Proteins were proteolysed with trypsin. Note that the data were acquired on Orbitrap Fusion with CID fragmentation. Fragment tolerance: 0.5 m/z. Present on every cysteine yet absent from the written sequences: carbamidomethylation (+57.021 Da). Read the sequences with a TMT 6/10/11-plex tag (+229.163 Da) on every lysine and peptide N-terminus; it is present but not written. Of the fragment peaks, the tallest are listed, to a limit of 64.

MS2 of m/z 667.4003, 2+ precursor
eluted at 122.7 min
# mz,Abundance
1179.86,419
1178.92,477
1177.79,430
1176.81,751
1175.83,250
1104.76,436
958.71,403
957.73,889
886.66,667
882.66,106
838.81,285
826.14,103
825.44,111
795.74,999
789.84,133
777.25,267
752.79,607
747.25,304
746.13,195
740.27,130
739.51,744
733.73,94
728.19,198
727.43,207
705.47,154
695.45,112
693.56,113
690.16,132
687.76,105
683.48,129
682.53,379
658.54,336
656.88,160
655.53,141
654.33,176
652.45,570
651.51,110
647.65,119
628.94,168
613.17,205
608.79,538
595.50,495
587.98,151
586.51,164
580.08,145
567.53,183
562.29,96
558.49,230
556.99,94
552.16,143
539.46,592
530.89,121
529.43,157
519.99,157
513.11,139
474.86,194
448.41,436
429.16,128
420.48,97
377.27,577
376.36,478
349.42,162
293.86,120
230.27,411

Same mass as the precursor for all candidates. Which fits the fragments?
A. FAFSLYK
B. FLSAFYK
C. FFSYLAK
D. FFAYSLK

A, namely FAFSLYK. Matches among the b and y ions: 11 for A, 6 for B, 4 for C and 6 for D.

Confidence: 0.99
Assignments: a1 (349.42), y1 (376.36), b1 (377.27), a2 (420.48), b2 (448.41), y2 (539.46), a3 (567.53), b3 (595.50), y3 (652.45), prec-H2O++ (658.54), b4 (682.53), b4 isotope (683.48), y4 (739.51), y5 (886.66), y6 (957.73)